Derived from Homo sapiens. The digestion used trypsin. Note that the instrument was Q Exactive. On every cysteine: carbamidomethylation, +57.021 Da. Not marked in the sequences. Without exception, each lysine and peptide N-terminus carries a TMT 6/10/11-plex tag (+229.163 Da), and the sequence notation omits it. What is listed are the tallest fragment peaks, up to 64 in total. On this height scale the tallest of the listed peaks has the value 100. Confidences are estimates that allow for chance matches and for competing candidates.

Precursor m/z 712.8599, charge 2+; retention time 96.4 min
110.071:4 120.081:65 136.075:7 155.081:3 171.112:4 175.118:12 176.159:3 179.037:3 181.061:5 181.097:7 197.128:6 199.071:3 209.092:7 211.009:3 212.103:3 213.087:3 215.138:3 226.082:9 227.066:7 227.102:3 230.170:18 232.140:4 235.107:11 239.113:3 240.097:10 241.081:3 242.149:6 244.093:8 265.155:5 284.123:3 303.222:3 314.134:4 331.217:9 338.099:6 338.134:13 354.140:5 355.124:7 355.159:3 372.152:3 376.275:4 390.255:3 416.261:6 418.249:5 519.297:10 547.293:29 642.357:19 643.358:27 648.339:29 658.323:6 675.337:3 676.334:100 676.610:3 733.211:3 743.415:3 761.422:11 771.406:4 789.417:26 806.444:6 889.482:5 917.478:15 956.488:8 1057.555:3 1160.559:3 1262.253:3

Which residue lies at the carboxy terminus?
Valine, symbol V.

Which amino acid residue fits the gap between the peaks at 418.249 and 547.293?
A difference of 129.044 is observed; it matches glutamate (E), residue mass 129.043.

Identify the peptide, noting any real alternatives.
TSEELQQDFV
Match probability: 99%

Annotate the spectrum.
265.155  y2 +FV
331.217  b1 +T
418.249  b2 +S
547.293  b3 +E
676.334  b4 +E
789.417  b5 +L
917.478  b6 +Q
1160.559  b8 +QD
658.323  b4-18
771.406  b5-18
303.222  a1
390.255  a2
519.297  a3
648.339  a4
761.422  a5
889.482  a6
242.149  internal LQ
244.093  internal QD
372.152  internal QQD
120.081  immonium F
230.170  whole tag

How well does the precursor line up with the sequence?
With a calculated m/z of 712.8590, the error comes to +1.3 ppm.

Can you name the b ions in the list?
b1, b2, b3, b4, b5, b6 and b8.

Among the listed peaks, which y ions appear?
y2.

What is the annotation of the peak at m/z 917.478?
That peak, m/z 917.478, is b6: the first 6 residues (TSEELQ), charge 1+.